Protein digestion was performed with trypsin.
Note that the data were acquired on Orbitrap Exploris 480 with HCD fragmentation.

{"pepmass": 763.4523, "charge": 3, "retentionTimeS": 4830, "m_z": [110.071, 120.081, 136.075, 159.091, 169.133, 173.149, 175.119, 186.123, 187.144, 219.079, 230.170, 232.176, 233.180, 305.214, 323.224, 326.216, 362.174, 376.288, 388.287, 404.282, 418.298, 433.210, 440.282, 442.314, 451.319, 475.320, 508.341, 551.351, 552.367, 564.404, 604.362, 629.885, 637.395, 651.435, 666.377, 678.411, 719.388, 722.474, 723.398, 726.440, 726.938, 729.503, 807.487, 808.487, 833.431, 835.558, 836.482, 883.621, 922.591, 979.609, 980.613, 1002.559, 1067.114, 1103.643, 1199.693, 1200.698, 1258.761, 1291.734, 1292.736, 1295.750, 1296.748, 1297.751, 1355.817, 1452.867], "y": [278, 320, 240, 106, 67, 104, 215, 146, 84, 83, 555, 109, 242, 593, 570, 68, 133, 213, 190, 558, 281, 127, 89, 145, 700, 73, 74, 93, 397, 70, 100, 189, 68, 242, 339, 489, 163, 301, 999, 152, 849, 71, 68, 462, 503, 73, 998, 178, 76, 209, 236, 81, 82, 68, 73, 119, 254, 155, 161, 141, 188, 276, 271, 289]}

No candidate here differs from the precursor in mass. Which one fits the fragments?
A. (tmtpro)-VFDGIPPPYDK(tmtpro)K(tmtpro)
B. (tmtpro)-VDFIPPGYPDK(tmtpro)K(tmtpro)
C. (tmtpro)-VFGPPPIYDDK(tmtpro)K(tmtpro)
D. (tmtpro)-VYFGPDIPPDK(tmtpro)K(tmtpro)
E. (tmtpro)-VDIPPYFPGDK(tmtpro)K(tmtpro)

Option A: (tmtpro)-VFDGIPPPYDK(tmtpro)K(tmtpro). The counts of b and y ions that match are 14 for A, 7 for B, 5 for C, 4 for D and 4 for E.

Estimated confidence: secure
Fragment annotation: y1 +K(tmtpro) = 451.319, y2 +K(tmtpro) = 883.621, y2^2 = 442.314, y5 +PYD = 1258.761, y5^2 = 629.885, y6 +P = 1355.817, y6^2 = 678.411, y7 +P = 1452.867, y7^2 = 726.938, b1 +(tmtpro)-V = 404.282, b2 +F = 551.351, b3 +D = 666.377, b4 +G = 723.398, b5 +I = 836.482, a1 = 376.288, a5 = 808.487, int. FDGI = 433.210, int. PPPYDK(tmtpro) = 1002.559, imm(F) = 120.081, imm(Y) = 136.075, tag ion = 305.214